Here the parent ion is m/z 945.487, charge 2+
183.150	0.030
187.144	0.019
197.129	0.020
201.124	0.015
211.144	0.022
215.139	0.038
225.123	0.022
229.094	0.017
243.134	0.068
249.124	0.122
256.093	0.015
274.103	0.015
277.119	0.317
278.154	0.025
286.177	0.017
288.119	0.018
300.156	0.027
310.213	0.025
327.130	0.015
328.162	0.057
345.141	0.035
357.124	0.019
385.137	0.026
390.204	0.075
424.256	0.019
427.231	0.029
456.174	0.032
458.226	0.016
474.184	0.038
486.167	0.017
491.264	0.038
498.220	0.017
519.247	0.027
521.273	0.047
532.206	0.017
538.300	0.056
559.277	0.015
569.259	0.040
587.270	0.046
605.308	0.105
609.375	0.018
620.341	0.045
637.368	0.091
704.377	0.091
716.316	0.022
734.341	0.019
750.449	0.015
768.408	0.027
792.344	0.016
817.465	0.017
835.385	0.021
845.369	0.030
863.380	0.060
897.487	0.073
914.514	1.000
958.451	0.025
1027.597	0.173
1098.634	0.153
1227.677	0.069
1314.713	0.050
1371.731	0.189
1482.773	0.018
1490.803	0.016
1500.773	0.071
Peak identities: 183.15 = internal-IP-CO, 211.14 = internal-IP, 215.14 = internal-EL-CO, 225.12 = internal-EL-H2O, 229.09 = internal-NN, 243.13 = internal-EL, 249.12 = a2, 256.09 = internal-EGS-H2O, 274.10 = internal-EGS, 277.12 = b2, 278.15 = y2, 288.12 = internal-SEA, 300.16 = internal-LEG, 310.21 = internal-PIV, 328.16 = internal-VNN, 345.14 = internal-GSEA, 390.20 = b3, 424.26 = internal-PIVN, 427.23 = internal-VNNV, 491.26 = y4, 519.25 = b4, 538.30 = internal-PIVNN, 605.31 = y5, 637.37 = internal-PIVNNV, 704.38 = y6, 792.34 = b7, 817.47 = y7, 835.39 = a8, 845.37 = b8-H2O, 863.38 = b8, 897.49 = y8-NH3, 914.51 = y8, 958.45 = b9-H2O, 1027.60 = y9, 1098.63 = y10, 1227.68 = y11, 1314.71 = y12, 1371.73 = y13, 1482.77 = y14-H2O, 1500.77 = y14
Interpretation: FELEGSEAIPIVNNVMK
Probability: 0.99
Modifications: none | Chemical formula: C84H136N20O27S | Intensity explained: 85% | Protein match: U3 small nucleolar RNA-associated protein 10 (UTP10, P42945) | Taxon: Saccharomyces cerevisiae | Observed mass: 1888.959 Da

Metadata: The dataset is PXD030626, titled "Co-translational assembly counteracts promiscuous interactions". Species of origin: Saccharomyces cerevisiae. Sample conditions: material: affinity pull-down eluate. For digestion, trypsin was used. What were the spectra measured on? Orbitrap Fusion Lumos. Multiply charged fragments may be listed at their singly charged m/z, since the data were charge-deconvoluted.